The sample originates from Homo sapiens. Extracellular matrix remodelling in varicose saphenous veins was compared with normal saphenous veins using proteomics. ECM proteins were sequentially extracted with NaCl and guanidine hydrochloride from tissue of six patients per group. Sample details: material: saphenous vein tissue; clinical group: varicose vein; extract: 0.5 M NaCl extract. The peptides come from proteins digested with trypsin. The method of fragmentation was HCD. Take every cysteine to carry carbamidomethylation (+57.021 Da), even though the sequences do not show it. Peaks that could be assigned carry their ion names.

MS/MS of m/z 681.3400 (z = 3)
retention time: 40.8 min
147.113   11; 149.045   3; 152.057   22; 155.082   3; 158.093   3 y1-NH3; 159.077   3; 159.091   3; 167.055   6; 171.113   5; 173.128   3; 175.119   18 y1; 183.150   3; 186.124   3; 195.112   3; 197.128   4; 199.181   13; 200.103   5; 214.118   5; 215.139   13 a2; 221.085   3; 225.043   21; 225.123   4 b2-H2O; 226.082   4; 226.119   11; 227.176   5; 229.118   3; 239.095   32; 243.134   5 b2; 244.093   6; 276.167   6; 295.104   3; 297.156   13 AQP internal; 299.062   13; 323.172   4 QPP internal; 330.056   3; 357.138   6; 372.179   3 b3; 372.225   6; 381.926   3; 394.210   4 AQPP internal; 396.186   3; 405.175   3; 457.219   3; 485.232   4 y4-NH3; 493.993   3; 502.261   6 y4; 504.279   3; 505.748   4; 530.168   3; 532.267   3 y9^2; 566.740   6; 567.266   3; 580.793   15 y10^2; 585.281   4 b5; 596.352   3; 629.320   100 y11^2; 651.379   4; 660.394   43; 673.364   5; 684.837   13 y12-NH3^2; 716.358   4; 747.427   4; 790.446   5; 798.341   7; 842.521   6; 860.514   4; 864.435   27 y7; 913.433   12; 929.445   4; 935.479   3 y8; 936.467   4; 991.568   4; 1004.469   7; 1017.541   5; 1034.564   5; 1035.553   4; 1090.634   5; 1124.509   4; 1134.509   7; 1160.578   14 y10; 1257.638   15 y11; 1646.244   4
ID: ELENVAQPPQAPHQPTER selected as M+1 (85%)
PTMs: none
Chemical formula: C87H137N27O30
Intensity explained: 40%
Bond coverage: 10 of 17
Source protein: Supervillin (SVIL, O95425)
Protein's organism: Homo sapiens
Precursor neutral mass: 2040.998 Da (M+1 peak)
Residues whose order the peaks leave open: E1-L2, N4-V5, A6-Q7, P12-Q14, P15-E17